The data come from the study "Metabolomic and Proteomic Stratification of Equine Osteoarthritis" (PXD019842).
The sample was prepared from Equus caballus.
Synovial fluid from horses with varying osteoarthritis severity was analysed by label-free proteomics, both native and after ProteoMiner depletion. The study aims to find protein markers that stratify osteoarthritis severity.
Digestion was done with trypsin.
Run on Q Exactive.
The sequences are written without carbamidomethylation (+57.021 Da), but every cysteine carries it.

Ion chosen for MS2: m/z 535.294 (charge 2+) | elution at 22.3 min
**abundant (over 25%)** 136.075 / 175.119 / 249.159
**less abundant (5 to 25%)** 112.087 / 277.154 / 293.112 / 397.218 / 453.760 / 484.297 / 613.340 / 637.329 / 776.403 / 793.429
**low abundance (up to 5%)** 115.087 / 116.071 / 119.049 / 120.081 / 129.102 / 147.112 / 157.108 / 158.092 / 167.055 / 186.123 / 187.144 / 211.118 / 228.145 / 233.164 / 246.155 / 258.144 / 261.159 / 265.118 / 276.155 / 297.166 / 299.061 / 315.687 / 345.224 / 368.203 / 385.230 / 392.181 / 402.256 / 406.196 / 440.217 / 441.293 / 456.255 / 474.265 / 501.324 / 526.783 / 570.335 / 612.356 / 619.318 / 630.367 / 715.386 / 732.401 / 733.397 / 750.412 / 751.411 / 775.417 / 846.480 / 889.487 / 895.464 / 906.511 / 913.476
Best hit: YLYEVARR
Reliability: high
Calculated mass: 1068.5716 Da
Share of listed intensity explained: 79%
Backbone bonds with an ion: 6 of 7
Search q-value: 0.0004
From protein: Albumin (ALB, P35747)
Location: 161-168
Taxon: Equus caballus
Neutral mass: 1068.573 Da
Explained peaks: [(136.075, "immonium Y"), (249.159, "a2"), (175.119, "y1"), (776.403, "y6-NH3"), (277.154, "b2"), (397.218, "y6++"), (453.760, "y7++"), (793.429, "y6"), (613.340, "y5-NH3"), (293.112, "int YE"), (112.087, "immonium R-NH3"), (484.297, "y4-NH3"), (501.324, "y4"), (630.367, "y5"), (889.487, "y7-NH3"), (265.118, "int YE-CO"), (385.230, "y3-NH3"), (158.092, "y1-NH3"), (402.256, "y3"), (456.255, "int EVAR"), (157.108, "y1-H2O"), (315.687, "y5++"), (440.217, "b3"), (906.511, "y7"), (392.181, "int YEV"), (406.196, "int LYE"), (612.356, "y5-H2O"), (228.145, "int AR"), (895.464, "b7"), (526.783, "precursor-NH3++"), (775.417, "y6-H2O")]